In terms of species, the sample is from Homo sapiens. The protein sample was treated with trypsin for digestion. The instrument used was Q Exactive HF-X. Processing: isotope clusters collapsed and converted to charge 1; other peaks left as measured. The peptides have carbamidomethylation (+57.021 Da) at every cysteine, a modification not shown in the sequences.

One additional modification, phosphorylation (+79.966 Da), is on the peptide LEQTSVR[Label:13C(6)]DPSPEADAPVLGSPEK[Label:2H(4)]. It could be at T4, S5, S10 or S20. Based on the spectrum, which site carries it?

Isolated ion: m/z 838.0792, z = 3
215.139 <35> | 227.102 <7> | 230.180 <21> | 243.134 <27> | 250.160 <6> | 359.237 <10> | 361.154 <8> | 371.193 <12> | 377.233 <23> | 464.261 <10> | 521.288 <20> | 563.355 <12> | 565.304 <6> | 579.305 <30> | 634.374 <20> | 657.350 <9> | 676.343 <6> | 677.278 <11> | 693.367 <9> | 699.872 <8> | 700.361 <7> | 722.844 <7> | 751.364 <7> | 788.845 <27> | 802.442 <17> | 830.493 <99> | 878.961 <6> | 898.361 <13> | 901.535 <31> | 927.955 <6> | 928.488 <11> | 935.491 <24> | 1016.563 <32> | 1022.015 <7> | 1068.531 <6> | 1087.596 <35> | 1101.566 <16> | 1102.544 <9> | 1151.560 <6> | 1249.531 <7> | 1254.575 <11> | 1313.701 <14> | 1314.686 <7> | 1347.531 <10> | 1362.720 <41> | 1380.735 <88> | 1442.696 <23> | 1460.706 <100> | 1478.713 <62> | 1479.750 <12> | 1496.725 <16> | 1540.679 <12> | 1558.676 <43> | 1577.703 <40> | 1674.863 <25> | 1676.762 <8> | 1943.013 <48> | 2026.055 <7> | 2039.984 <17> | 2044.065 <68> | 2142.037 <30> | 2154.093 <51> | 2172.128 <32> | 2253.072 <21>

The modified site is S10, giving LEQTSVR[Label:13C(6)]DPS[Phospho]PEADAPVLGSPEK[Label:2H(4)]. The site that agrees with y17²⁺ at 927.955 and b8 at 935.491 is S10 and not S5. Localization to S10 is in line with y17²⁺ at 927.955 and b8 at 935.491; localization to T4 is not. A fit to y8 at 830.493, y10 at 1016.563 and y11 at 1087.596 is obtained with S10 and not with S20.

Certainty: high
Marked peaks: 377.233 -> y3 | 464.261 -> y4 | 521.288 -> y5 | 634.374 -> y6 | 830.493 -> y8 | 901.535 -> y9 | 1016.563 -> y10 | 1087.596 -> y11 | 1313.701 -> y13 | 657.350 -> y13²⁺ | 927.955 -> y17²⁺ | 2142.037 -> y20 | 243.134 -> b2 | 371.193 -> b3 | 935.491 -> b8 | 1479.750 -> y15-H3PO4 | 878.961 -> y17-H3PO4²⁺ | 928.488 -> y18-H3PO4²⁺ | 1943.013 -> y19-H3PO4 | 2044.065 -> y20-H3PO4 | 2172.128 -> y21-H3PO4 | 2253.072 -> y21-NH3 | 1101.566 -> b10-H3PO4 | 215.139 -> a2 | 227.102 -> PE internal